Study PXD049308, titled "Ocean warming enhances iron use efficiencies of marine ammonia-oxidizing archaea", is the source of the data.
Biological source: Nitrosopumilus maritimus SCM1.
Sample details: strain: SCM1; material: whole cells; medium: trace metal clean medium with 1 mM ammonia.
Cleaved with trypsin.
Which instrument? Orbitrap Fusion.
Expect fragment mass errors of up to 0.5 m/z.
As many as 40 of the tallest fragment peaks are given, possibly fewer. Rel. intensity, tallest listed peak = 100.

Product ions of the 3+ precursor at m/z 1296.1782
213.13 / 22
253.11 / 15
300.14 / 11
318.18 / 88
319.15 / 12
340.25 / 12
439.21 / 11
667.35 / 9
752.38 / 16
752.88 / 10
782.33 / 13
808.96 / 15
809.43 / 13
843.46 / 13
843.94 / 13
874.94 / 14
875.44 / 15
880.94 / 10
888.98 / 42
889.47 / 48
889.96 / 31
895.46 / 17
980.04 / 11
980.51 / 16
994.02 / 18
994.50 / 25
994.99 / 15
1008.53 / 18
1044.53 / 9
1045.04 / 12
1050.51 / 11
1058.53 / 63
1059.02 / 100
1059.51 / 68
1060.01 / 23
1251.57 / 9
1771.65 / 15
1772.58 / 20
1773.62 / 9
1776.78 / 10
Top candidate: HDADLDDIINEHDLC(+57.02)PLEPEDYDGDNDTDGC(+57.02)PDS [probable, 90%]
Precursor error: +2.9 ppm
Matched intensity: 45%
Bond coverage: 13 of 33
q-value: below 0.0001
Protein match: AAA ATPase containing von Willebrand factor type A (VWA) domain (Nmar_1528, A9A4X0)
Residues: 759-792
Ions assigned: y3 = 318.18, b18 2+ = 1058.53, b15 2+ = 888.98, y16 isotope = 1772.58, b17 2+ = 994.02, b9 = 1008.53, b8 = 895.46, y9 or a9 = 980.51, b13 2+ = 752.38, b14 2+ = 808.96, b2 = 253.11, y16 = 1771.65, b7 = 782.33, y3-H2O = 300.14, b4 = 439.21, b15 = 1776.78, b11 = 1251.57, b6 = 667.35